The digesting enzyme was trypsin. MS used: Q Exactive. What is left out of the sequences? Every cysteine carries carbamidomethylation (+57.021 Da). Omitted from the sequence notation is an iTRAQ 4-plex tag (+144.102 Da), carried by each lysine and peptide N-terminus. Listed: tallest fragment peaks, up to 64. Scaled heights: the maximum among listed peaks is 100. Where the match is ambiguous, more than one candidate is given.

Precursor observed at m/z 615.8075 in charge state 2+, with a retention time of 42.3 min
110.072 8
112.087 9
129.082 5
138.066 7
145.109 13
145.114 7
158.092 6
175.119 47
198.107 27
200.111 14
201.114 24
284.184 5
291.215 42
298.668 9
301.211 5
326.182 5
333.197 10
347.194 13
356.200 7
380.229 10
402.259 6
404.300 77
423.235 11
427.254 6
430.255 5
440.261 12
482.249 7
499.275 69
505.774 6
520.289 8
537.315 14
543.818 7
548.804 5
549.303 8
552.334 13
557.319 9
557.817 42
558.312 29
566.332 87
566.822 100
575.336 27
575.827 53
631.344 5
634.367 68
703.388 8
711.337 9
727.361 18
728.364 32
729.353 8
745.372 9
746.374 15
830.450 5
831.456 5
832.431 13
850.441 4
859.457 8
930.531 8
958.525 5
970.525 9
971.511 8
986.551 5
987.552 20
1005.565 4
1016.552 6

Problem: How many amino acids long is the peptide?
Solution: 9 amino acid residues.

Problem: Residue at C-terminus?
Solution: Arginine, written R.

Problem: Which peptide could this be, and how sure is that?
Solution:
1. RES(+79.97)PPPPAR, probability 0.99

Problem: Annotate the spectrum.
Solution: 112.087 -> Imm-R-17; 145.109 -> tag ion; 158.092 -> y(1)-17; 175.119 -> y(1); 298.668 -> b(4)-98^2; 301.211 -> b(1); 326.182 -> y(3)-17; 347.194 -> b(5)-98^2; 402.259 -> a(2); 423.235 -> y(4)-17; 430.255 -> b(2); 440.261 -> y(4); 499.275 -> b(3)-98; 520.289 -> y(5)-17; 537.315 -> y(5); 566.822 -> parent-98^2; 634.367 -> y(6); 703.388 -> y(7)-98; 832.431 -> y(8)-98; 958.525 -> b(8)-98

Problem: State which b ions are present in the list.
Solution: b1 and b2.

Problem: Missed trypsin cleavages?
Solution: Cleavage did not occur after R1; the total is 1.

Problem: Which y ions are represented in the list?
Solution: y1, y4, y5 and y6.